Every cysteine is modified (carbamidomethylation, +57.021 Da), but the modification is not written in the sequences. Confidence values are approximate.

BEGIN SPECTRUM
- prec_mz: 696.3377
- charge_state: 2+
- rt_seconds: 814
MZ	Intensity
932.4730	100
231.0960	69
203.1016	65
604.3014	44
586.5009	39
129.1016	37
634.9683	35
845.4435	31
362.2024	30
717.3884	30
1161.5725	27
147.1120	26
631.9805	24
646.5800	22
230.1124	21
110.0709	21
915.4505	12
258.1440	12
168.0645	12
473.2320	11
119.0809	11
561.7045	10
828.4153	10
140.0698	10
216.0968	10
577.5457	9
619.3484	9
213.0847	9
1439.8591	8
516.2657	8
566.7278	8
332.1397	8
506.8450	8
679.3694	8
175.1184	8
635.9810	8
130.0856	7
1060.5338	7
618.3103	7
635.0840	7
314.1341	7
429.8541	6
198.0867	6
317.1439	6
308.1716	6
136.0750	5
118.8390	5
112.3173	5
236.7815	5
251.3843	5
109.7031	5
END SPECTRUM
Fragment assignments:
- 129.1016: y1-H2O
- 130.0856: y1-NH3
- 147.1120: y1
- 198.0867: QS-H2O internal
- 203.1016: a2
- 213.0847: b2-H2O
- 216.0968: QS internal
- 230.1124: TQ internal
- 231.0960: b2
- 258.1440: y2-NH3
- 314.1341: b3-H2O
- 317.1439: TQS internal
- 332.1397: b3
- 362.2024: y3
- 473.2320: y4-NH3
- 604.3014: y5
- 717.3884: y6
- 828.4153: y7-NH3
- 845.4435: y7
- 915.4505: y8-NH3
- 932.4730: y8
- 1060.5338: y9
- 1161.5725: y10
Interpretation: TETQSQLNQSQK
P(correct): 0.90
Close rivals: none in contention
PTMs: none
Molecular formula: C55H94N18O24
Precursor error: -5.7 ppm
Share of listed intensity explained: 65%
Backbone bonds with an ion: 8 of 11
Observed mass: 1390.661 Da

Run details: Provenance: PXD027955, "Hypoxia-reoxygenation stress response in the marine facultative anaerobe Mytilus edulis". Taxonomy: Mytilus edulis. The sample: material: digestive gland mitochondria; extract: phosphoprotein enrichment; treatment: normoxic control. Peptides were generated by digestion with trypsin. The instrument was Q Exactive.